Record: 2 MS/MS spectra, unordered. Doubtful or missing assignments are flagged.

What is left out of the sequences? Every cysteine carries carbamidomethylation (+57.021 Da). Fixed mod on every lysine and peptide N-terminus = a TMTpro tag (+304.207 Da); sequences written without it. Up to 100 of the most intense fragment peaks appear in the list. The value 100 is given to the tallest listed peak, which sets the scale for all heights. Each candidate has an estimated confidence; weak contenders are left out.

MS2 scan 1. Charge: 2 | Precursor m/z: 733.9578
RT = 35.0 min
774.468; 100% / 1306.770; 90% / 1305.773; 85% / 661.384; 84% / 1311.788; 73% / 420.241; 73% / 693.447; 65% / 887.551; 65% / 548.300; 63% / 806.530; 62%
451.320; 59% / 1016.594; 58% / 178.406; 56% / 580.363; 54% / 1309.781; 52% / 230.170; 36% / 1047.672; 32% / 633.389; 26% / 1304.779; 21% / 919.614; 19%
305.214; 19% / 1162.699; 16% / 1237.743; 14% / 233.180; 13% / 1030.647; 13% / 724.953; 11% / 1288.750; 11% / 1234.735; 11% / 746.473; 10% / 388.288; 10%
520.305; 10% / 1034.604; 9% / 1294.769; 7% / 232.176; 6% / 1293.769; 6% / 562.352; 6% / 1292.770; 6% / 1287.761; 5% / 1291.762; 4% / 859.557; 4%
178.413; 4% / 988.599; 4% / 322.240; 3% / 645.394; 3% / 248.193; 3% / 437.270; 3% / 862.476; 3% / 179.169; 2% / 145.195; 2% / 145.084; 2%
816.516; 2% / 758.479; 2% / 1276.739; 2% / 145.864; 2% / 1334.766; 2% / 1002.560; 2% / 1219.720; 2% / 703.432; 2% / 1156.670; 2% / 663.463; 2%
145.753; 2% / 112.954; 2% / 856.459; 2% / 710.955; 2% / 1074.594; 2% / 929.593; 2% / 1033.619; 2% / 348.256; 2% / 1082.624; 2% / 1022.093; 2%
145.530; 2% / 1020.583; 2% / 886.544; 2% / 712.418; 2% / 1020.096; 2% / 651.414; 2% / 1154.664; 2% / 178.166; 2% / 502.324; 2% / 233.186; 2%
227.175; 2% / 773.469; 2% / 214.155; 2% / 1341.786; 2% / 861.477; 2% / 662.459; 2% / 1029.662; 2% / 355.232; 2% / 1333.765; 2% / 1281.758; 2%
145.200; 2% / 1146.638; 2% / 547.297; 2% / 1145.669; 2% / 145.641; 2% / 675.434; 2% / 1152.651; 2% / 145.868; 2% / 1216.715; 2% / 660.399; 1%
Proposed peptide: DQLLLEK (more likely than not); else DQILLEK (less likely)
Ion assignments (first sequence): 227.175: internal LL; 305.214: whole tag; 355.232: internal QLL; 420.241: b(1); 451.320: y(1); 520.305: a(2); 548.300: b(2); 562.352: y(2)-H2O; 580.363: y(2); 633.389: a(3); 661.384: b(3); 675.434: y(3)-H2O; 693.447: y(3); 724.953: p-H2O++; 746.473: a(4); 774.468: b(4); 806.530: y(4); 859.557: a(5); 887.551: b(5); 919.614: y(5); 988.599: a(6); 1016.594: b(6); 1029.662: y(6)-H2O; 1030.647: y(6)-NH3; 1047.672: y(6)

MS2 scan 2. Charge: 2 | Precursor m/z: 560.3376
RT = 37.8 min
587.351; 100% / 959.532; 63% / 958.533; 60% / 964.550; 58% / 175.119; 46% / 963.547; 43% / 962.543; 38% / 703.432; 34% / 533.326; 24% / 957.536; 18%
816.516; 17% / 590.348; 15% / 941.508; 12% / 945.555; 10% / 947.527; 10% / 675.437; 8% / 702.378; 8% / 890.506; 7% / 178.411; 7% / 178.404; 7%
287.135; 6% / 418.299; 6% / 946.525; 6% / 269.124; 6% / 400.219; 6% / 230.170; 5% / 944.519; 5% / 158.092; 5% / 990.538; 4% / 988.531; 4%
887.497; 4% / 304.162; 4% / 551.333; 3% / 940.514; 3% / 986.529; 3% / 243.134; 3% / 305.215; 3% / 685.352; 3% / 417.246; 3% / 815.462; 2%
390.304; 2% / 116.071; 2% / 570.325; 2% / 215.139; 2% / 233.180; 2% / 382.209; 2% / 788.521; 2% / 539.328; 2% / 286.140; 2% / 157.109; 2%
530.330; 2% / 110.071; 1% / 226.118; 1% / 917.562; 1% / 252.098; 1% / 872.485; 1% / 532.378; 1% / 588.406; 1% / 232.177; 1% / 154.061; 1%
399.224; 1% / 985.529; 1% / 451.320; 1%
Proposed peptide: IDGILER (more likely than not); else LDGLLER (less likely)
Ion assignments (first sequence): 157.109: y(1)-H2O; 158.092: y(1)-NH3; 175.119: y(1); 215.139: internal LE-CO; 243.134: internal LE; 286.140: internal DGI; 287.135: y(2)-NH3; 304.162: y(2); 305.215: whole tag; 390.304: a(1); 399.224: internal DGIL; 400.219: y(3)-NH3; 417.246: y(3); 418.299: b(1); 530.330: y(4); 533.326: b(2); 551.333: p-H2O++; 570.325: y(5)-NH3; 587.351: y(5); 590.348: b(3); 675.437: a(4); 685.352: y(6)-NH3; 702.378: y(6); 703.432: b(4); 788.521: a(5); 816.516: b(5); 917.562: a(6); 945.555: b(6)

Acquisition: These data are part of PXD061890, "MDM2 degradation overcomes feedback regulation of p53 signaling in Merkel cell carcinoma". In terms of species, the sample is from Homo sapiens. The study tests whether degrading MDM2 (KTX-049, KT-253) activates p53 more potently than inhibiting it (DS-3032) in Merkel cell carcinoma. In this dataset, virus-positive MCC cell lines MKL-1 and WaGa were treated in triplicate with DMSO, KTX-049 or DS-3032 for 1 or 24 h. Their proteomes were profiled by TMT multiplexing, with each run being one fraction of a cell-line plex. For digestion, trypsin was used. Acquired on Orbitrap Fusion Lumos with HCD.